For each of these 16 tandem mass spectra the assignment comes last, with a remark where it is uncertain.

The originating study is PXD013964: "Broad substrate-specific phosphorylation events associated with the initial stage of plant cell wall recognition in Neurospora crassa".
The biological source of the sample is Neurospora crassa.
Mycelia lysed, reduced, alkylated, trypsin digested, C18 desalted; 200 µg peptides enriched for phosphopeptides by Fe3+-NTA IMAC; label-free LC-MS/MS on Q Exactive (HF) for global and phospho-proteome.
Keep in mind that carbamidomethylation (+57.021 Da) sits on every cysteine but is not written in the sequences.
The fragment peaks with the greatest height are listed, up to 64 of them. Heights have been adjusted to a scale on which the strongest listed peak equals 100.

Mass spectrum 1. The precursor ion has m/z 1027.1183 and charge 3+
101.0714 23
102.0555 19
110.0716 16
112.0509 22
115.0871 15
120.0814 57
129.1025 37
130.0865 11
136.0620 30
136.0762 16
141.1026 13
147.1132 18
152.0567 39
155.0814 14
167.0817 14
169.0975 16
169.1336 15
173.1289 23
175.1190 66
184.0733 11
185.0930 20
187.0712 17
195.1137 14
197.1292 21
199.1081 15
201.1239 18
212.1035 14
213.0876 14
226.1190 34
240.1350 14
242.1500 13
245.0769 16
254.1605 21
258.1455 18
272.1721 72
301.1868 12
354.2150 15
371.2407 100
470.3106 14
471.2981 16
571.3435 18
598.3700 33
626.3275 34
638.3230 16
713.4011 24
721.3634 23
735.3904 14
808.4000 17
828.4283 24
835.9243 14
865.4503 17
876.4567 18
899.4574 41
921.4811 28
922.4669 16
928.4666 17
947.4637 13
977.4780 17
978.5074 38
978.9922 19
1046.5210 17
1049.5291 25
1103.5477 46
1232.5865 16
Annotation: 175.1190 y1, 371.2407 y3, 470.3106 y4, 598.3700 y5, 713.4011 y6, 828.4283 y7, 899.4574 y8, 1046.5210 y9, 1103.5477 y10, 1232.5865 y11, 254.1605 b2, 721.3634 b7, 808.4000 b8, 921.4811 b9, 978.5074 b10, 1049.5291 b11, 354.2150 y3-NH3, 155.0814 int. GP, 167.0817 int. PS-H2O, 169.1336 int. VP-CO, 173.1289 int. SL-CO, 185.0930 int. PS, 187.0712 int. EG, 195.1137 int. PP, 197.1292 int. VP, 201.1239 int. SL, 240.1350 int. SLG-H2O, 242.1500 int. LGA, 245.0769 int. ED, 258.1455 int. SLG, 101.0714 imm(Q), 102.0555 imm(E), 120.0814 imm(F)
Top hit: PRGPPSESLGAAS[+79.9663]EDEGEEGFADDQVPVR at M+1
Match probability: 0.99
Alternative assignments: nothing close
Elemental formula: C125H193N36O53P
Calculated monoisotopic mass: 3077.3251 Da
Explained intensity: 58%

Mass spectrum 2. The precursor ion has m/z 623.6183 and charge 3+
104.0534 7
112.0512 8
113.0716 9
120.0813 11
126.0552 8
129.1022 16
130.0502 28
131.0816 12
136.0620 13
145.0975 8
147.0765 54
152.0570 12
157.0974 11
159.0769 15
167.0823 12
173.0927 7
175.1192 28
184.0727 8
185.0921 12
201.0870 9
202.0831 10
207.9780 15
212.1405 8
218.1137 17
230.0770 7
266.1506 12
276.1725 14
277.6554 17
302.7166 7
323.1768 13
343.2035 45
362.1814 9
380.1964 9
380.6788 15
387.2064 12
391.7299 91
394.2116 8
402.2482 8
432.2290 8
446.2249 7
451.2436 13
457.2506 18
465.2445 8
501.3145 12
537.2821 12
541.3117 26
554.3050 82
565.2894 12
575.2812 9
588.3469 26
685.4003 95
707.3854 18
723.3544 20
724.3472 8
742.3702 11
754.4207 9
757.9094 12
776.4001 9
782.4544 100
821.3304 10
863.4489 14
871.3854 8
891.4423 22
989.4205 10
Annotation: nothing assigned
Top hit: no peptide assigned

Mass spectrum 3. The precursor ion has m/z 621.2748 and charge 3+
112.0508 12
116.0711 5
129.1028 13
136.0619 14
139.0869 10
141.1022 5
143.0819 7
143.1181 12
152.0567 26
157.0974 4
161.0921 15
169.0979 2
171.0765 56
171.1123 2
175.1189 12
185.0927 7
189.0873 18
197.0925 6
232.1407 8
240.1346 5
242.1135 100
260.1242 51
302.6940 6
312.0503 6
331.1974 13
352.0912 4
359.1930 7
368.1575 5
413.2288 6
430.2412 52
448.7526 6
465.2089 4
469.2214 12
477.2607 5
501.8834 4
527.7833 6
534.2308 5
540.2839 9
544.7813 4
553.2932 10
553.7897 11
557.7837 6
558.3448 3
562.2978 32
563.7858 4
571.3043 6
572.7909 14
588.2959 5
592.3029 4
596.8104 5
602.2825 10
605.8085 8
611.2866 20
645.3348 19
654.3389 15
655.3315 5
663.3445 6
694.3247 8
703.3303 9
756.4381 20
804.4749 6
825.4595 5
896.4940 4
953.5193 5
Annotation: 175.1189 y1, 430.2412 y4, 756.4381 y7, 189.0873 b2, 260.1242 b3, 359.1930 b4, 825.4595 y8-H3PO4, 896.4940 y9-H3PO4, 448.7526 y9-H3PO4(2+), 953.5193 y10-H3PO4, 477.2607 y10-H3PO4(2+), 527.7833 y11-H3PO4(2+), 611.2866 y12-H3PO4(2+), 703.3303 y14-H3PO4(2+), 171.0765 b2-H2O, 242.1135 b3-H2O, 161.0921 a2, 331.1974 a4, 143.1181 int. AV-CO, 157.0974 int. PS-CO, 171.1123 int. AV, 185.0927 int. PS, 352.0912 int. PSS[+79.9663]
Top hit: TSAVPSS[+79.9663]TGAS[+79.9663]PTKPSAR
Match probability: 0.50
Alternative assignments: TSAVPS[+79.9663]STGAS[+79.9663]PTKPSAR (prob. 0.45)
These differ only in where the modification sits.

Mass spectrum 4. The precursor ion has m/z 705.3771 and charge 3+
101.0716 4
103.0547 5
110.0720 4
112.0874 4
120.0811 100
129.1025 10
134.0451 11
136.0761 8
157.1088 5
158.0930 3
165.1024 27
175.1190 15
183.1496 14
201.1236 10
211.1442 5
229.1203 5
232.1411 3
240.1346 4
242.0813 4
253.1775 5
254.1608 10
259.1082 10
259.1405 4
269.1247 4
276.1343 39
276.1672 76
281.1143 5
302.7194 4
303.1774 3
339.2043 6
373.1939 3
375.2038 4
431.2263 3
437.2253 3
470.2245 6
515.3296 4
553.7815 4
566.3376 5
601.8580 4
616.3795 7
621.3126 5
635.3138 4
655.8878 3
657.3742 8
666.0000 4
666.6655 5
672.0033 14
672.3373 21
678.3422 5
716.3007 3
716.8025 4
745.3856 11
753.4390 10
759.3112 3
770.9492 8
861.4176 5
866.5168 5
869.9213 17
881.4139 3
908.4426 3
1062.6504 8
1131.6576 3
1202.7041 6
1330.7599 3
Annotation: 175.1190 y1, 303.1774 y2, 515.3296 y4, 616.3795 y5, 753.4390 y6, 866.5168 y7, 1062.6504 y9, 276.1343 b2, 375.2038 b3, 157.1088 y1-H2O, 158.0930 y1-NH3, 1131.6576 y10-H3PO4, 566.3376 y10-H3PO4(2+), 1202.7041 y11-H3PO4, 601.8580 y11-H3PO4(2+), 1330.7599 y12-H3PO4, 770.9492 y14-H3PO4(2+), 259.1082 b2-NH3, 339.2043 int. PIQ, 101.0716 imm(Q), 110.0720 imm(H), 112.0874 imm(R-NH3), 120.0811 imm(F)
Top hit: FQVTPIQAS[+79.9663]PVLHTLVQR
Match probability: 0.99
Alternative assignments: nothing close
Elemental formula: C93H153N26O28P
Calculated monoisotopic mass: 2113.1085 Da
Explained intensity: 42%

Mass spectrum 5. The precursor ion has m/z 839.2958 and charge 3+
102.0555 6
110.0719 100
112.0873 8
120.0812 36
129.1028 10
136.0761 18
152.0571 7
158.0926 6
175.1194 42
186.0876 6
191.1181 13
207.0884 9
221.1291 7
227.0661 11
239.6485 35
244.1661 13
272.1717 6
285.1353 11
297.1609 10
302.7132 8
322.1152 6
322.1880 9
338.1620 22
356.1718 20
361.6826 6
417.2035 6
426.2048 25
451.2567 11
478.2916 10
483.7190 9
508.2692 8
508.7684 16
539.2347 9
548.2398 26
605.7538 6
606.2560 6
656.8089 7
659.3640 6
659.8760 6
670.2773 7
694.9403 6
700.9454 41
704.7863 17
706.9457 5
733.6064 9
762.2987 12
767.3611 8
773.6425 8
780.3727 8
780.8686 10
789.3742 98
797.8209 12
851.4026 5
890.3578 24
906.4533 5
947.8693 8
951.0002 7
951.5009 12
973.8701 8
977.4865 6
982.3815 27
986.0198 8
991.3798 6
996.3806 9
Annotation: 175.1194 y1, 322.1880 y2, 478.2916 y3, 239.6485 y3(2+), 297.1609 y4(2+), 361.6826 y5(2+), 851.4026 y6, 426.2048 y6(2+), 483.7190 y7(2+), 548.2398 y8(2+), 605.7538 y9(2+), 670.2773 y10(2+), 356.1718 b3, 158.0926 y1-NH3, 417.2035 y6-H2O(2+), 539.2347 y8-H2O(2+), 704.7863 y11-H3PO4(2+), 762.2987 y12-H3PO4(2+), 797.8209 y13-H3PO4(2+), 890.3578 y15-H3PO4(2+), 947.8693 y16-H3PO4(2+), 338.1620 b3-H2O, 191.1181 a2, 186.0876 int. GQ, 285.1353 int. FH, 102.0555 imm(E), 110.0719 imm(H), 112.0873 imm(R-NH3), 120.0812 imm(F), 606.2560 y9(2+) iso1
Top hit: AFHS[+79.9663]DGQADS[+79.9663]EDEDEEDRFR at M+1
Match probability: 0.99
Alternative assignments: nothing close
Elemental formula: C95H137N29O48P2
Calculated monoisotopic mass: 2513.8646 Da
Explained intensity: 54%

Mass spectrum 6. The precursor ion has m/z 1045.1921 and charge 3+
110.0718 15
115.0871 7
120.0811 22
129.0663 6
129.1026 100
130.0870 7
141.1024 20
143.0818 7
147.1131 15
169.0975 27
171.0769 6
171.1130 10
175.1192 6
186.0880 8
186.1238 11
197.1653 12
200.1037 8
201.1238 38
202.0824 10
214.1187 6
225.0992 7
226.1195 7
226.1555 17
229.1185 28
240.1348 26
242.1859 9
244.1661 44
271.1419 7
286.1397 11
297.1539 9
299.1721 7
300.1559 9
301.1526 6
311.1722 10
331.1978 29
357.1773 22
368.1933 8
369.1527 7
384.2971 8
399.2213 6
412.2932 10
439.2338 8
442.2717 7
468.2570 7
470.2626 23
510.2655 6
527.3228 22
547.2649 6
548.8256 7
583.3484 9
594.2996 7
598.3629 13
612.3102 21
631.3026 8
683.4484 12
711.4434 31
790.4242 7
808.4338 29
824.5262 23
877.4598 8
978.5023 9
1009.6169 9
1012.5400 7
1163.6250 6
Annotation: nothing assigned
Top hit: no reliable match

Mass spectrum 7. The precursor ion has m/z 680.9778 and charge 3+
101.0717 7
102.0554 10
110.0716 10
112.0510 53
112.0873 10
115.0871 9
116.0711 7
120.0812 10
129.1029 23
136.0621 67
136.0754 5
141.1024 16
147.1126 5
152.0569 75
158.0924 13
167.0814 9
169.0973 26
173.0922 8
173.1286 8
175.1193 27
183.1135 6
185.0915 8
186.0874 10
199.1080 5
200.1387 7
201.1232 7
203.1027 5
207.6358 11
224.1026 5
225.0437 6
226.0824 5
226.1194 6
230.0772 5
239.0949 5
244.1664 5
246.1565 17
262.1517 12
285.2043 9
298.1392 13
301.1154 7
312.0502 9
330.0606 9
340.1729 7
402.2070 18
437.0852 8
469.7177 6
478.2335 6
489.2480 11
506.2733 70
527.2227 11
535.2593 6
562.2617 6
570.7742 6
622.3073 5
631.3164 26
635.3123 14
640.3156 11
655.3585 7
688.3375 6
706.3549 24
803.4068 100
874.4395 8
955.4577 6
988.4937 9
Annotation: 175.1193 y1, 506.2733 y4, 635.3123 y5, 706.3549 y6, 803.4068 y7, 402.2070 y7(2+), 874.4395 y8, 988.4937 y9, 285.2043 b2, 527.2227 b9(2+), 158.0924 y1-NH3, 489.2480 y4-NH3, 688.3375 y6-H2O, 655.3585 b6-H3PO4, 955.4577 b9-H3PO4, 478.2335 b9-H3PO4(2+), 570.7742 b11-H3PO4(2+), 298.1392 int. PAE, 301.1154 int. NAD, 102.0554 imm(E), 112.0873 imm(R-NH3), 120.0812 imm(F)
Top hit: RKS[+79.9663]TAENADNAPAEPSFR
Match probability: 0.70
Alternative assignments: RKST[+79.9663]AENADNAPAEPSFR (prob. 0.30)
These differ only in where the modification sits.

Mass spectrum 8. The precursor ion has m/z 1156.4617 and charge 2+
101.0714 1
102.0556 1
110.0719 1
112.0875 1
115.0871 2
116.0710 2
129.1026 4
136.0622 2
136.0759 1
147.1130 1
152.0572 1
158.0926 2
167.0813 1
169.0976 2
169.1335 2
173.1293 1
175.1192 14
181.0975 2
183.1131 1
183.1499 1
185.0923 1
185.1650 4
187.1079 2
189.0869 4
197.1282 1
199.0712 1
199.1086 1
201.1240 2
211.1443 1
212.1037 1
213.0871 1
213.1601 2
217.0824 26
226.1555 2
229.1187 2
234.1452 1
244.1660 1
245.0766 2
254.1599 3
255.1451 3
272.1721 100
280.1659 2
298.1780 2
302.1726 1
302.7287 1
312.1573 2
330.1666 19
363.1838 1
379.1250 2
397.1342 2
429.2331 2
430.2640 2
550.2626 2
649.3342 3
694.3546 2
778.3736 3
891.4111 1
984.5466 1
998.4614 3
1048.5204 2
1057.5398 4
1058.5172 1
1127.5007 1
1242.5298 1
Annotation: 175.1192 y1, 272.1721 y2, 550.2626 y4, 649.3342 y5, 778.3736 y6, 998.4614 y8, 1127.5007 y9, 1242.5298 y10, 217.0824 b2, 330.1666 b3, 429.2331 b4, 158.0926 y1-NH3, 254.1599 y2-H2O, 255.1451 y2-NH3, 199.0712 b2-H2O, 312.1573 b3-H2O, 189.0869 a2, 302.1726 a3, 185.0923 int. DP-CO, 185.1650 int. LV-CO, 201.1240 int. VE-CO, 213.0871 int. DP, 213.1601 int. LV, 229.1187 int. VE, 245.0766 int. ED, 102.0556 imm(E), 112.0875 imm(R-NH3), 136.0759 imm(Y)
Top hit: SELVES[+79.9663]DTEDEGYEVYDPR
Match probability: 0.50
Alternative assignments: SELVESDT[+79.9663]EDEGYEVYDPR (prob. 0.45)
These differ only in where the modification sits.

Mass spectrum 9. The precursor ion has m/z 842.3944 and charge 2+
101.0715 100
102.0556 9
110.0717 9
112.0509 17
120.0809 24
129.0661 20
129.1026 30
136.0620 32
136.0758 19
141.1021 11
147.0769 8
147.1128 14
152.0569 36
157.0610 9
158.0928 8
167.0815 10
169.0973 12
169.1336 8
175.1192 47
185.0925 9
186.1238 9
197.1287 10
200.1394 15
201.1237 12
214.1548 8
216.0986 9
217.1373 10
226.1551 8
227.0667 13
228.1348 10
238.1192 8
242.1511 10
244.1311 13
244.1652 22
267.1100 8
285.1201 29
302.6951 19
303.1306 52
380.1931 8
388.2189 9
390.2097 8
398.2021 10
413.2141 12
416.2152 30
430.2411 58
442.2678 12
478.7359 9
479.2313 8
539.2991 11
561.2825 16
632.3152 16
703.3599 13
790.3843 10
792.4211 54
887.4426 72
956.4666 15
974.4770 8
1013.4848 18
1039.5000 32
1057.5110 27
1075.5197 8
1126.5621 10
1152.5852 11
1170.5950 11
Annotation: 175.1192 y1, 430.2411 y4, 561.2825 y5, 632.3152 y6, 703.3599 y7, 790.3843 y8, 887.4426 y9, 303.1306 b3, 416.2152 b4, 158.0928 y1-NH3, 413.2141 y4-NH3, 956.4666 y10-H3PO4, 478.7359 y10-H3PO4(2+), 1057.5110 y11-H3PO4, 1170.5950 y12-H3PO4, 157.0610 b2-H2O, 285.1201 b3-H2O, 398.2021 b4-H2O, 147.0769 a2, 388.2189 a4, 442.2678 int. SQIL, 101.0715 imm(Q), 479.2313 y10-H3PO4(2+) iso1
Top hit: SSQILTS[+79.9663]PSAAMPSAR
Match probability: 0.85
Alternative assignments: SSQILT[+79.9663]SPSAAMPSAR (prob. 0.15)
These differ only in where the modification sits.
Elemental formula: C66H115N20O27PS
Calculated monoisotopic mass: 1682.7699 Da
Explained intensity: 49%

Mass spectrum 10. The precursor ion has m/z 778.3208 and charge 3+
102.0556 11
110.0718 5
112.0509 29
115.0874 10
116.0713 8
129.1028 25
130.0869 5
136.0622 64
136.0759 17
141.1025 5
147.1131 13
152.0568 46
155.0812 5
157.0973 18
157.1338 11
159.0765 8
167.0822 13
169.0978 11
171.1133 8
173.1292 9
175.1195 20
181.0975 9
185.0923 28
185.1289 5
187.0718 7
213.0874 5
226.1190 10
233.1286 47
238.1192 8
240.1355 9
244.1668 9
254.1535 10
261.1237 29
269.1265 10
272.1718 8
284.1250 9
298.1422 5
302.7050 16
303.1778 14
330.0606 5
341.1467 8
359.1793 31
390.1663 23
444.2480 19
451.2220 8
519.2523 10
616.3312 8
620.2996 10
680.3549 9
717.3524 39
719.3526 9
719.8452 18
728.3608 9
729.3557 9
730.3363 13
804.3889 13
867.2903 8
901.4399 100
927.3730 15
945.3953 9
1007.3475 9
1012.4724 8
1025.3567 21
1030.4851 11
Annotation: nothing assigned
Top hit: unidentified

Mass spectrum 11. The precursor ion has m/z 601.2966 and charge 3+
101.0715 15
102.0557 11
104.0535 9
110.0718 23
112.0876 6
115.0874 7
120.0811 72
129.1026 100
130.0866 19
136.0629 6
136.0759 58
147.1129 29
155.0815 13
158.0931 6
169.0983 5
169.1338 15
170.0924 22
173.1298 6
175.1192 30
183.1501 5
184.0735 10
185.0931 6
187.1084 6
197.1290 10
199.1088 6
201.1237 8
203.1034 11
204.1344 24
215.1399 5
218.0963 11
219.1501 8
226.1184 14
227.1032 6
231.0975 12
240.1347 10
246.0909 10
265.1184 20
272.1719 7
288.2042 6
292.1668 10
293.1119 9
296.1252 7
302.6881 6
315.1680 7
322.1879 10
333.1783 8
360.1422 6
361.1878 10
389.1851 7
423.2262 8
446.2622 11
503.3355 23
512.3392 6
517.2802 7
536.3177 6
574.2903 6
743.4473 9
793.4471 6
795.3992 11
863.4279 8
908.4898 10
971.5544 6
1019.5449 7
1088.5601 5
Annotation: 147.1129 y1, 204.1344 y2, 333.1783 y3, 446.2622 y4, 793.4471 y7, 1019.5449 y9, 197.1290 b2, 129.1026 y1-H2O, 130.0866 y1-NH3, 187.1084 y2-NH3, 315.1680 y3-H2O, 1088.5601 y10-H3PO4, 169.1338 a2, 226.1184 int. PGA, 389.1851 int. PGAY, 517.2802 int. PGAYK, 574.2903 int. PESFI, 102.0557 imm(E), 120.0811 imm(F), 136.0759 imm(Y)
Top hit: VPGAYKS[+79.9663]PESFILEGK
Match probability: 0.95
Alternative assignments: nothing close
Elemental formula: C80H125N18O27P
Calculated monoisotopic mass: 1800.8699 Da
Explained intensity: 50%

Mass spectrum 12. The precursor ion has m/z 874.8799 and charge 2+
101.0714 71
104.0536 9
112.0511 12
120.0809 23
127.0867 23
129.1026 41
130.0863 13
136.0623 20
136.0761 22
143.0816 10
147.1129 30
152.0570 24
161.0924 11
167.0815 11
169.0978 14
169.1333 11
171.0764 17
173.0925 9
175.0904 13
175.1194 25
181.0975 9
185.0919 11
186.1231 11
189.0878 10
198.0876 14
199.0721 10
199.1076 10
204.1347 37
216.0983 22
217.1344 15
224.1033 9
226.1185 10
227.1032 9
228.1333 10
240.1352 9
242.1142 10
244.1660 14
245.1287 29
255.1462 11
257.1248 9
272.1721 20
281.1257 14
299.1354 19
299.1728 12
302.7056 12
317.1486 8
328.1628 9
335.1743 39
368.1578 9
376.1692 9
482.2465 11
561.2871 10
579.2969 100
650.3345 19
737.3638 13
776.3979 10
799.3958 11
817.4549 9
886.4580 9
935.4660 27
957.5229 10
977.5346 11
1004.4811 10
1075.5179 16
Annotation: 147.1129 y1, 204.1347 y2, 335.1743 y3, 482.2465 y4, 579.2969 y5, 650.3345 y6, 737.3638 y7, 935.4660 y9, 189.0878 b2, 317.1486 b3, 129.1026 y1-H2O, 130.0863 y1-NH3, 186.1231 y2-H2O, 1004.4811 y10-H3PO4, 1075.5179 y11-H3PO4, 171.0764 b2-H2O, 299.1354 b3-H2O, 161.0924 a2, 376.1692 int. PFM, 101.0714 imm(Q), 104.0536 imm(M), 120.0809 imm(F)
Top hit: TSQSTAAS[+79.9663]PTSAPFMGK
Match probability: 0.98
Alternative assignments: nothing close
Elemental formula: C70H114N19O29PS
Calculated monoisotopic mass: 1747.7488 Da
Explained intensity: 50%

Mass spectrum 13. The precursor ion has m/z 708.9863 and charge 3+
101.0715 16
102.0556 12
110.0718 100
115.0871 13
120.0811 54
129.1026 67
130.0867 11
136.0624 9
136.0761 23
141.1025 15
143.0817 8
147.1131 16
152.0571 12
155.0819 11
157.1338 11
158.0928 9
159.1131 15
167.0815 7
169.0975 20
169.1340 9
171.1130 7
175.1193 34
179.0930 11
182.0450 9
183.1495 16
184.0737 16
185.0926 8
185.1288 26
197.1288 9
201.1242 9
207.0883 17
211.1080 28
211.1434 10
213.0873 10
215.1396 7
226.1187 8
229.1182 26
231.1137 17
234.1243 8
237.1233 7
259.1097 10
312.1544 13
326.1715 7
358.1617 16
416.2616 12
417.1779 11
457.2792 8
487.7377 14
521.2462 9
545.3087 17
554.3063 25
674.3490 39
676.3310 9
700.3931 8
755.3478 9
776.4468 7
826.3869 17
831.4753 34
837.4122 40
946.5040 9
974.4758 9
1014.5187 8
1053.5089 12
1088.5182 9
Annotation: 175.1193 y1, 416.2616 y4, 545.3087 y5, 674.3490 y6, 837.4122 y7, 974.4758 y8, 487.7377 y8(2+), 1088.5182 y9, 158.0928 y1-NH3, 169.0975 b2-H3PO4, 521.2462 b5-H3PO4, 755.3478 b7-H3PO4, 826.3869 b8-H3PO4, 1053.5089 b10-H3PO4, 676.3310 parent-H3PO4(3+), 101.0715 imm(Q), 102.0556 imm(E), 110.0718 imm(H), 136.0761 imm(Y)
Top hit: S[+79.9663]VSHQYAAINHYEELAGR
Match probability: 0.85
Alternative assignments: SVS[+79.9663]HQYAAINHYEELAGR (prob. 0.15)
These differ only in where the modification sits.
Elemental formula: C89H134N27O32P
Calculated monoisotopic mass: 2123.9426 Da
Explained intensity: 38%

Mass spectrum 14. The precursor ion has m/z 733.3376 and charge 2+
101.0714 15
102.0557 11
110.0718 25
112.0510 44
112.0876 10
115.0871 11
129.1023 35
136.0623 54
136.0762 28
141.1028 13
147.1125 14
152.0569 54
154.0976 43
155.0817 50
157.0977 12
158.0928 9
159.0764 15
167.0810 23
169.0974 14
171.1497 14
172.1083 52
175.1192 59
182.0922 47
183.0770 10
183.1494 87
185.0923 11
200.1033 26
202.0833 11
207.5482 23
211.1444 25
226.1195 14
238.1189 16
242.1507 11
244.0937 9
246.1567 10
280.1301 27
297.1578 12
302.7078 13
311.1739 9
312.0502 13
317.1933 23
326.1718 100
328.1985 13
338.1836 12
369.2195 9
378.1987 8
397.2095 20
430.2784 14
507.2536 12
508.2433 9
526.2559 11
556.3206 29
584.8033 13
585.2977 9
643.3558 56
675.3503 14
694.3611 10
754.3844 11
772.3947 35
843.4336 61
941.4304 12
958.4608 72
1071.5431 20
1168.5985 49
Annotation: 175.1192 y1, 246.1567 y2, 317.1933 y3, 430.2784 y4, 200.1033 b2, 297.1578 b3, 158.0928 y1-NH3, 556.3206 y6-H3PO4, 643.3558 y7-H3PO4, 772.3947 y8-H3PO4, 843.4336 y9-H3PO4, 958.4608 y10-H3PO4, 1071.5431 y11-H3PO4, 1168.5985 y12-H3PO4, 584.8033 y12-H3PO4(2+), 182.0922 b2-H2O, 183.0770 b2-NH3, 280.1301 b3-NH3, 507.2536 b5-H2O, 508.2433 b5-NH3, 101.0714 a1, 172.1083 a2, 141.1028 int. AP-CO, 169.0974 int. AP, 183.1494 int. PL-CO, 211.1444 int. PL, 326.1718 int. PLD, 397.2095 int. APLD, 526.2559 int. PLDAE, 102.0557 imm(E), 112.0876 imm(R-NH3), 585.2977 y12-H3PO4(2+) iso1
Top hit: QAPLDAESGS[+79.9663]IAAR
Match probability: 0.80
Alternative assignments: QAPLDAES[+79.9663]GSIAAR (prob. 0.15)
These differ only in where the modification sits.

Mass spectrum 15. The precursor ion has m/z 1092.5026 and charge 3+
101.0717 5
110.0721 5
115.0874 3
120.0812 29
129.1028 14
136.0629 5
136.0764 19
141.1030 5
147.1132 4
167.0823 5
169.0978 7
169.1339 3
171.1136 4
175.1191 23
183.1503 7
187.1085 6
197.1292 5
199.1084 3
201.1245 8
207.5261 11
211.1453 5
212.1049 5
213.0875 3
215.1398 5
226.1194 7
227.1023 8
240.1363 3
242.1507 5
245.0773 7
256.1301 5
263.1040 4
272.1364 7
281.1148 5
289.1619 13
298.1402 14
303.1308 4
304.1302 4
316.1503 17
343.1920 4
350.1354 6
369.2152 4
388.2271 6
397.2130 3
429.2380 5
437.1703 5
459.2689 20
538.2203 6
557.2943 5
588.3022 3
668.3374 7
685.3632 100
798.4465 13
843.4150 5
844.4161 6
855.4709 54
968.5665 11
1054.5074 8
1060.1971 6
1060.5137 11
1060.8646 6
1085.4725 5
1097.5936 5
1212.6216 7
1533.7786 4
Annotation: 175.1191 y1, 289.1619 y2, 388.2271 y3, 459.2689 y4, 588.3022 y5, 685.3632 y6, 798.4465 y7, 855.4709 y8, 968.5665 y9, 1097.5936 y10, 1212.6216 y11, 201.1245 b2, 316.1503 b3, 429.2380 b4, 557.2943 b5, 272.1364 y2-NH3, 668.3374 y6-NH3, 298.1402 b3-H2O, 1085.4725 b10-H3PO4, 169.0978 int. SV-H2O, 171.1136 int. LG, 183.1503 int. PL-CO, 187.1085 int. SV, 199.1084 int. PE-CO, 211.1453 int. PL, 227.1023 int. PE, 242.1507 int. LQ, 245.0773 int. DE, 263.1040 int. FD, 350.1354 int. SFD, 397.2130 int. GLPE, 437.1703 int. SSFD, 101.0717 imm(Q), 120.0812 imm(F), 136.0764 imm(Y)
Top hit: LSDLQNDTES[+79.9663]PLYSVSSFDELGLPEAVNR
Match probability: 0.60
Alternative assignments: LSDLQNDTESPLYS[+79.9663]VSSFDELGLPEAVNR (prob. 0.15); LSDLQNDT[+79.9663]ESPLYSVSSFDELGLPEAVNR (prob. 0.10)
These differ only in where the modification sits.

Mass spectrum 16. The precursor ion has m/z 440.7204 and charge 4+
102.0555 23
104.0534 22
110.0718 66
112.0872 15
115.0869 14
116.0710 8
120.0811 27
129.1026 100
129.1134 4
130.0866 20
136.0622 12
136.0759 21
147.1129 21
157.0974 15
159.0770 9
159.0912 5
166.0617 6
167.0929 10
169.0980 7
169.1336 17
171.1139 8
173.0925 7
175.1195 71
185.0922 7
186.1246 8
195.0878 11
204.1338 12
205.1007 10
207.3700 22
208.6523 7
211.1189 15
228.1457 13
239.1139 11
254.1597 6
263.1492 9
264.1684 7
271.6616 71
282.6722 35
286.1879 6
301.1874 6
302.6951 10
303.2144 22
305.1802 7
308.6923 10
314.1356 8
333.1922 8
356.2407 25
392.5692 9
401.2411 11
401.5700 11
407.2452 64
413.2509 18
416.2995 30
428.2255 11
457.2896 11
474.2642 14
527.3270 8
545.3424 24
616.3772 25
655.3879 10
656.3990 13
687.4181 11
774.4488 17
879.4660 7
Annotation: nothing assigned
Top hit: none found